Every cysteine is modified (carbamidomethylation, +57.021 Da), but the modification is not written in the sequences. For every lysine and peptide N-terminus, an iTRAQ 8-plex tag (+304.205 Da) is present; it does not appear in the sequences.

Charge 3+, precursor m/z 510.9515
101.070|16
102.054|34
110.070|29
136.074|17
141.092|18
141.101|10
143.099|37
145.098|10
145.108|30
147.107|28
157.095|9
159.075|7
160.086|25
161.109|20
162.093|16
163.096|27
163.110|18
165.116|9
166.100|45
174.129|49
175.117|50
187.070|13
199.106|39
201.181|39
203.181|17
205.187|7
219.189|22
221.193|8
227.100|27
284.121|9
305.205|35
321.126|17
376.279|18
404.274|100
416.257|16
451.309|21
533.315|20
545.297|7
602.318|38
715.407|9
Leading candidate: VPEGELGEQLR
Certainty: confident
Formula: C59[13C]7H111N18[15N]O22
Calculated monoisotopic mass: 1529.8356 Da
Precursor mass error: -1.9 ppm
Explained intensity: 31%
Backbone bonds with an ion: 6 of 10
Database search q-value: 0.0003
Protein match: Eukaryotic translation initiation factor 5A (eEF5, Q9GU68)
Protein positions: 116-126
Organism: Drosophila melanogaster
Measured neutral mass: 1529.833 Da
Assignments: 175.117 [y1] | 416.257 [y3] | 545.297 [y4] | 602.318 [y5] | 715.407 [y6] | 404.274 [b1] | 376.279 [a1] | 284.121 [PEG internal] | 101.070 [imm(Q)] | 102.054 [imm(E)]

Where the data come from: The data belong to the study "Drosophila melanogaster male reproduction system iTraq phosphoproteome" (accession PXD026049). The specimen is from Drosophila melanogaster. The study asks how Wolbachia (wMel) infection changes the phosphoproteome of the male reproductive system of Drosophila melanogaster, in relation to spermatogenesis. Male reproductive systems from Wolbachia-infected flies and uninfected (Wolbachia-free) flies were compared in three biological replicates each using iTRAQ labelling and phosphopeptide enrichment. Experimental condition: material: male reproductive system (testis, accessory gland, ejaculatory duct, ejaculatory bulb); extract: TiO2 phosphopeptide enrichment; mixed conditions: Wolbachia wMel-infected and uninfected males, 3 replicates each. Proteins were digested with trypsin. Data were collected with HCD fragmentation on Q Exactive HF.